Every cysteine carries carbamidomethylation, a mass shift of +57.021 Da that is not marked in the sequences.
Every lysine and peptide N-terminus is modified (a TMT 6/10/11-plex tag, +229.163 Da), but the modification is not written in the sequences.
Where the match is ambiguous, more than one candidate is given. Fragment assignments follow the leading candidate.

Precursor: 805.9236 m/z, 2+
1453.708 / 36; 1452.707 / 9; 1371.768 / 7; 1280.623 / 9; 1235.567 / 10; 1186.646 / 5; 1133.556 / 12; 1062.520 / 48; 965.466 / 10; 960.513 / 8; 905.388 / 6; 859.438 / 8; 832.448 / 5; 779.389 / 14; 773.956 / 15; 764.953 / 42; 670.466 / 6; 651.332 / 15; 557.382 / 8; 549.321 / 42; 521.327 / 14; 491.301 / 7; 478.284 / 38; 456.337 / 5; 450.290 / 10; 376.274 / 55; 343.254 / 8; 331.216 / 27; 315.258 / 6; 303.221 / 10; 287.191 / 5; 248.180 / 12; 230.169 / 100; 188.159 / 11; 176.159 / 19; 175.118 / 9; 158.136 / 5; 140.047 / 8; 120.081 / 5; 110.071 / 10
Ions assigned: immonium F at 120.08, intact tag at 230.17, a1 at 303.22, b1 at 331.22, y1 at 376.27, a2 at 450.29, b2 at 478.28, y2 at 491.30, a3 at 521.33, b3 at 549.32, y3 at 651.33, y4 at 779.39, b5 at 832.45, b6 at 960.51, y5 at 965.47, y6 at 1062.52, y7 at 1133.56, b8 at 1235.57, y8 at 1280.62
Peptide call: TFAPWQCDK [confident]
Elemental formula: C68[13C]8H113N15[15N]2O19S
Error: -0.1 ppm
Intensity explained: 65%
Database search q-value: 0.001
Organism: Nematostella vectensis
Neutral mass: 1609.833 Da

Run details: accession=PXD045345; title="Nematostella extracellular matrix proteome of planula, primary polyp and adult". The sample material stems from Nematostella vectensis. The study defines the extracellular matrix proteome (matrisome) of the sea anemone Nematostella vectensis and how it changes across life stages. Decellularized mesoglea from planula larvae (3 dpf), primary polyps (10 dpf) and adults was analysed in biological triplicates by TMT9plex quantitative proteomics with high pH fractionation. Recorded for this sample: material: decellularized mesoglea (extracellular matrix). Proteolysis: trypsin. For these measurements the instrument was Q Exactive.